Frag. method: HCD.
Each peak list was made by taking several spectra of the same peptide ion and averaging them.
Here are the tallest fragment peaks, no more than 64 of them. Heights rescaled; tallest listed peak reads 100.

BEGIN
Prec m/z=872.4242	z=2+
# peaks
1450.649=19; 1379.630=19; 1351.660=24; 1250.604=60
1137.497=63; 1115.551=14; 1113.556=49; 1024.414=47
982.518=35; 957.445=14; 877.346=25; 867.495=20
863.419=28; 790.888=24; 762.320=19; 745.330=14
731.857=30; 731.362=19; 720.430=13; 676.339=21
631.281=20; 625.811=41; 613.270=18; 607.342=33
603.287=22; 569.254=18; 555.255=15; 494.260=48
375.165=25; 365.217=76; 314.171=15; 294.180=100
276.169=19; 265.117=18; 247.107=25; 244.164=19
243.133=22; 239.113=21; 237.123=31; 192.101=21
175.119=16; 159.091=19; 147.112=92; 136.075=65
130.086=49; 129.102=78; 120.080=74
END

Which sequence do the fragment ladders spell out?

Since the precursor at m/z 872.4242 has charge 2+, its neutral mass is 1742.834 Da.

y series, C-terminal residue first, counted from water plus a proton (19.018):
y1 147.112: +128.094 = K
y2 294.180: +147.068 = F
y3 365.217: +71.037 = A
y4 494.260: +129.043 = E
y5 607.342: +113.082 = L/I
y6 720.430: +113.088 = L/I
y7 867.495: +147.065 = F
y8 982.518: +115.023 = D
y9 1113.556: +131.038 = M
y11 1351.660: +238.104 = perhaps H + T (order unknown)
End of the y ladder to MH+: 392.18 = unidentified residues

Reading the b ions from the N-terminus, with a proton (1.007) as the start:
b2 265.117: +264.110 = perhaps T + Y (order unknown)
b(n) 631.281: +366.164 = unidentified residues
b(n) 762.320: +131.039 = M
b(n) 877.346: +115.026 = D
b(n) 1024.414: +147.068 = F
b(n) 1137.497: +113.083 = L/I
b(n) 1379.630: +242.133 = perhaps E + L/I, or K + N (order unknown)
b(n) 1450.649: +71.019 = A
From the last b ion up to MH+ less water: 275.18 = perhaps F + K (order unknown)

Between the cleavages of b 265.117 and y 1351.660, by the precursor mass: 128.07 = Q

From these steps alone: [gap 264.110]Q[gap 238.104]MDFLLEAFK. L is written for L/I.

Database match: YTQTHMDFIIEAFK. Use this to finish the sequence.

264.110 = YT (calculated 264.111)
238.104 = TH (calculated 238.107)
Total: 1742.834 Da calculated, 1742.834 Da from the precursor.

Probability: 99%
Ion assignments: 294.180 (y2) | 147.112 (y1) | 129.102 (y1-H2O) | 365.217 (y3) | 120.080 (F immonium) | 136.075 (Y immonium) | 1137.497 (b9) | 1113.556 (y9) | 130.086 (y1-NH3) | 494.260 (y4) | 1024.414 (b8) | 982.518 (y8) | 607.342 (y5) | 237.123 (a2) | 731.857 (y12-NH3++) | 863.419 (p-H2O++) | 247.107 (b2-H2O) | 375.165 (b3-H2O) | 877.346 (b7) | 790.888 (y13++) | 1351.660 (y11) | 243.133 (internal IE) | 603.287 (a5) | 239.113 (internal TH) | 676.339 (y11++) | 631.281 (b5) | 867.495 (y7) | 731.362 (y12-H2O++) | 1450.649 (b12) | 1379.630 (b11) | 762.320 (b6) | 276.169 (y2-H2O) | 569.254 (b9++) | 613.270 (b5-H2O) | 265.117 (b2) | 314.171 (internal IEA) | 720.430 (y6)